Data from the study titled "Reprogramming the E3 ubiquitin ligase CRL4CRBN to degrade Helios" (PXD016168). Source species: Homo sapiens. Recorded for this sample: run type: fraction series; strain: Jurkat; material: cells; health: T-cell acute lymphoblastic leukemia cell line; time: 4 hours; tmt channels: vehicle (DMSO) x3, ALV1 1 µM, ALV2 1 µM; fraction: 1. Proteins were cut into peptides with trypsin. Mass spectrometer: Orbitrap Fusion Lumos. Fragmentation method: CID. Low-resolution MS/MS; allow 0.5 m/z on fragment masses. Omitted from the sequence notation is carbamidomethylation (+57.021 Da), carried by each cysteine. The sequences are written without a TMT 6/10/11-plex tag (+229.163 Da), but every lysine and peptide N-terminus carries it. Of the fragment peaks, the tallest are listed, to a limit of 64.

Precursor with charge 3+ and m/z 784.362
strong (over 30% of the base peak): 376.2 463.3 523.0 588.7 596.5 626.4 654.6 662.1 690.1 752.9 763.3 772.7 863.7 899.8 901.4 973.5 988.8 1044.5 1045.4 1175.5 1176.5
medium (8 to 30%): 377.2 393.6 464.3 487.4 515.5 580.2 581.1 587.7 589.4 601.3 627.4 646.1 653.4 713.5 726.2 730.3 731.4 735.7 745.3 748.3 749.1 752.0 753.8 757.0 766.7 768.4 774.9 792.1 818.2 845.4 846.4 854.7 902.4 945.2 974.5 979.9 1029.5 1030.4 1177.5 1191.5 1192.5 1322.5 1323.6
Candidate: SGLNEDQAMM[Oxidation]QDCYSK [75%] or SGLNEDQAM[Oxidation]MQDCYSK [20%]
Matched peaks (best match):
mz,ion
463.3,y2
523.0,b8 2+
901.4,y5
376.2,y1
662.1,b10 2+
1044.5,b8
626.4,y3
1176.5,y7
654.6,y8 2+
973.5,b7
1045.4,b8 13C
690.1,y9 2+
863.7,b13 2+
588.7,b9 2+ or y7 2+
1175.5,b9
902.4,y5 13C
487.4,b3 or b7 2+
974.5,b7 13C
464.3,y2 13C
1029.5,y6
627.4,y3 13C
1030.4,y6 13C
1322.5,b10
730.3,b5
845.4,b6
1177.5,y7 13C
601.3,b4
377.2,y1 13C